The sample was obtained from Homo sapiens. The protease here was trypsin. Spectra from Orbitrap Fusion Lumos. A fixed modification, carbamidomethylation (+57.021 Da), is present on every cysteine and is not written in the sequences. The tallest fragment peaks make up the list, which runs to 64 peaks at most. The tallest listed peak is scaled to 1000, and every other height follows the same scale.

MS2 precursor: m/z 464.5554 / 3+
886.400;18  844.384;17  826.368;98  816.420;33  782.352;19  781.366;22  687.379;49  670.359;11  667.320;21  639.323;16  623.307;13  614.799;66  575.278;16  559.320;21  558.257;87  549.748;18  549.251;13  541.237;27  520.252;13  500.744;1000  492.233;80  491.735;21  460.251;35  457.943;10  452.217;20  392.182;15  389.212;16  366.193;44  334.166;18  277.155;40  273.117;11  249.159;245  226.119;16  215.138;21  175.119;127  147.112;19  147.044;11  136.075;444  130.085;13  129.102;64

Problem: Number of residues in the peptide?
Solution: 12 amino acid residues.

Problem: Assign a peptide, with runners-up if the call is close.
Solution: YLDPGDRDVADR
Match probability: 99%

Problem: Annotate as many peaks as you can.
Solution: 175.119 is y1; 460.251 is y4; 575.278 is y5; 366.193 is y6^2+; 452.217 is y8^2+; 500.744 is y9^2+; 334.166 is y9^3+; 558.257 is y10^2+; 614.799 is y11^2+; 277.155 is b2; 392.182 is b3; 273.117 is y2-17; 886.400 is y8-17; 491.735 is y9-18^2+; 492.233 is y9-17^2+; 549.251 is y10-18^2+; 549.748 is y10-17^2+; 249.159 is a2; 541.237 is internal-PGDRD; 136.075 is immonium Y